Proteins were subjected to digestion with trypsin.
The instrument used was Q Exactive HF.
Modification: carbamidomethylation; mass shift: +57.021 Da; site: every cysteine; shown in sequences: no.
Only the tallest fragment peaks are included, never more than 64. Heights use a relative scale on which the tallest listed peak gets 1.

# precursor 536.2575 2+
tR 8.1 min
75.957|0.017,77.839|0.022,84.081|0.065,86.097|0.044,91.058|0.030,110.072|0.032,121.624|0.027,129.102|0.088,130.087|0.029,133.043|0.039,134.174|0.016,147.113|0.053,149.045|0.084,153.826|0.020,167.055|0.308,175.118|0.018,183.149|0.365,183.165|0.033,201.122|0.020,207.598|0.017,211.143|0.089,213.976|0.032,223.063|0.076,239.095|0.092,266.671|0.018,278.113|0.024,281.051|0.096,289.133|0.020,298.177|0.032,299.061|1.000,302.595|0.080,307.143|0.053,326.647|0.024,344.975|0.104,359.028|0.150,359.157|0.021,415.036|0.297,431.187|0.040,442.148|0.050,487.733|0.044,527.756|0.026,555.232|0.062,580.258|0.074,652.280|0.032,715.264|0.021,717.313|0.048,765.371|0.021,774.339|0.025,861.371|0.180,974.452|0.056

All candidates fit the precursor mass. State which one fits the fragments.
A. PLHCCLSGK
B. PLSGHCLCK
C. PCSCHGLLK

Answer: B

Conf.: 99%
Ion assignments:
183.149,a(2)
861.371,y(7)
211.143,b(2)
129.102,y(1)-H2O
580.258,y(4)
84.081,immonium K-NH3
974.452,y(8)
307.143,y(2)
147.113,y(1)
442.148,int. SGHC
717.313,y(5)
86.097,immonium L/I
487.733,y(8)^2+
431.187,y(7)^2+
133.043,immonium C(cam)
652.280,b(6)
110.072,immonium H
298.177,b(3)
130.087,y(1)-NH3
774.339,y(6)
326.647,b(6)^2+
359.157,y(5)^2+
765.371,b(7)
289.133,y(2)-H2O